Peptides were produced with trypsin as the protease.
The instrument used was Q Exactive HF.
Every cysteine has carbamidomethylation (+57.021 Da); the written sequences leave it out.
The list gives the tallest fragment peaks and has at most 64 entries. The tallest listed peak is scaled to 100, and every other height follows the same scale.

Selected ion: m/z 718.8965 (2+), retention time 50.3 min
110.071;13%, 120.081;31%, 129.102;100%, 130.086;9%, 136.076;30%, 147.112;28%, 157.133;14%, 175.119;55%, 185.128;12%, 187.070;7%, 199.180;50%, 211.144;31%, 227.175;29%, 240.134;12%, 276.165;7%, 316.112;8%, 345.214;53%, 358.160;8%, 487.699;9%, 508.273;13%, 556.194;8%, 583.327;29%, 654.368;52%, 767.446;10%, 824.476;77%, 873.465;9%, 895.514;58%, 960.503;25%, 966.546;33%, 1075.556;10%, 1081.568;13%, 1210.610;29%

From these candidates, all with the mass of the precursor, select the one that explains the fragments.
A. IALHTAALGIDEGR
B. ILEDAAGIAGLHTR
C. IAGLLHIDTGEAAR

Candidate B. Matched b and y ions stand at 2 for A, 11 for B and 2 for C.

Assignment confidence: almost certain, 99%
Interpreted peaks:
175.12  y1
276.17  y2
583.33  y5
654.37  y6
767.45  y7
824.48  y8
895.51  y9
966.55  y10
1081.57  y11
1210.61  y12
227.18  b2
199.18  a2
157.13  int IA-28
185.13  int IA
187.07  int DA
316.11  int EDA
358.16  int LED
110.07  immonium H